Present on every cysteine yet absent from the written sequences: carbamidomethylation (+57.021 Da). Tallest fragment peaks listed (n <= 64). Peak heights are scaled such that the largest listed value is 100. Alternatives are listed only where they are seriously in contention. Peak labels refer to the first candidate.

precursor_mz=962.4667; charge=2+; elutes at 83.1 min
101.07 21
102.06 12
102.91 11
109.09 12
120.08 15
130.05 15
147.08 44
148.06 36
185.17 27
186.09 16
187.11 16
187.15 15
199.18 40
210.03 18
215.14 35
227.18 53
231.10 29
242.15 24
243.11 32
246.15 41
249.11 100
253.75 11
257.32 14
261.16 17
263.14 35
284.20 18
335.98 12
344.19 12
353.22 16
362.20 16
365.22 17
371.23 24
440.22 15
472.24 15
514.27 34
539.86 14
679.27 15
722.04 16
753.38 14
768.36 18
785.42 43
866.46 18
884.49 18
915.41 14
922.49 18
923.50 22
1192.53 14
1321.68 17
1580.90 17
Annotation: immonium Q 101.07 | immonium E 102.06 | y1-H2O 130.05 | y1 148.06 | int GQ 186.09 | int LT-CO 187.15 | a2 199.18 | int LT 215.14 | b2 227.18 | y2-H2O 231.10 | int QL 242.15 | int GGQ 243.11 | y2 249.11 | int YV 263.14 | b3 284.20 | y3-H2O 344.19 | b4-H2O 353.22 | y3 362.20 | b4 371.23 | y4-H2O 472.24 | int PPGYV 514.27 | b8 785.42 | b9 884.49 | b10-H2O 923.50
Rank 1: LIGSPPGYVGYSEGGQLTE (90%)
PTMs: none | Elemental formula: C86H130N20O30 | Mass error: -3.8 ppm | Intensity explained: 61% | Backbone bonds with an ion: 8 of 18

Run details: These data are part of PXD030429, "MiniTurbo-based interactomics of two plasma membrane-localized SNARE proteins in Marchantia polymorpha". Sample organism: Marchantia polymorpha. The enzyme used for digestion was trypsin. Instrument and fragmentation method: Q Exactive, HCD.